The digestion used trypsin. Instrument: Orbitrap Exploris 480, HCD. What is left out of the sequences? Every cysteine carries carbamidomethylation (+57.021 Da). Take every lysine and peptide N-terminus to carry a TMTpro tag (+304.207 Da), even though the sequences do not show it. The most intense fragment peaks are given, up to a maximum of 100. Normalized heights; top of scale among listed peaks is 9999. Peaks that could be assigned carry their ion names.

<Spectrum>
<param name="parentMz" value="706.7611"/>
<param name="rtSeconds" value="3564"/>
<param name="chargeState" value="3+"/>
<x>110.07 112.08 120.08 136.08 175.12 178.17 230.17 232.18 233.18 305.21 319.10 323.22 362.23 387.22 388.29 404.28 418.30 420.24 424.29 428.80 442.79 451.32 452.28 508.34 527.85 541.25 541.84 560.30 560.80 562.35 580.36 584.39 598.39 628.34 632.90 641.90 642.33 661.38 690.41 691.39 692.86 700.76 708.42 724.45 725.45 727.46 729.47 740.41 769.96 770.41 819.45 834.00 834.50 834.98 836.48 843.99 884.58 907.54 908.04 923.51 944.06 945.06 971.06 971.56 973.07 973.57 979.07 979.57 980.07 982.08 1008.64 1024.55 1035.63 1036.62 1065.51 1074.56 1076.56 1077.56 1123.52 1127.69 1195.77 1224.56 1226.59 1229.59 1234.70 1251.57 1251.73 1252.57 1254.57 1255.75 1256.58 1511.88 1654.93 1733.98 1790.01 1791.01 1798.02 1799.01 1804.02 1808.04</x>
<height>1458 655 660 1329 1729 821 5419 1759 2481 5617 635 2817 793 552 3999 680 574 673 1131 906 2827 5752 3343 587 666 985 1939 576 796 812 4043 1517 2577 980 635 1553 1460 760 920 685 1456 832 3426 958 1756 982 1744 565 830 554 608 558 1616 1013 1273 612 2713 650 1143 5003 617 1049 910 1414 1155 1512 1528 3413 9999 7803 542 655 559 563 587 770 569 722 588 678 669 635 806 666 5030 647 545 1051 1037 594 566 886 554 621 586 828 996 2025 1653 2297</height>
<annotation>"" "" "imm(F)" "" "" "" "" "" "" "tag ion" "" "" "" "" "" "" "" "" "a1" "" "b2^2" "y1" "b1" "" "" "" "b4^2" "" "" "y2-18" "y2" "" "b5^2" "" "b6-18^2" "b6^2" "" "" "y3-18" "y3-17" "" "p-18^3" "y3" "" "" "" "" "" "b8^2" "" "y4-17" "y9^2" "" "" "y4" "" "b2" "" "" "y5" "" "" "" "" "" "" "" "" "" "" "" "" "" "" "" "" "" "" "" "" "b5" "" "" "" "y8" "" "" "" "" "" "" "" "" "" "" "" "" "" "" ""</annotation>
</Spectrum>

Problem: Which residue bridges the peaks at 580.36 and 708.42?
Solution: Delta = 128.06; match: glutamine (Q) (residue mass 128.06).

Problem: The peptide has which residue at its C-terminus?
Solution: K, that is, lysine.

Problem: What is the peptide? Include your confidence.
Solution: FKPTLSQQQ(+0.98)K (near certain, 99%)

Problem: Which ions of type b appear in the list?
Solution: b1, b2, b4, b5, b6 and b8.

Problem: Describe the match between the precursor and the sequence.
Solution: The expected m/z is 706.7628, making the error -2.4 ppm.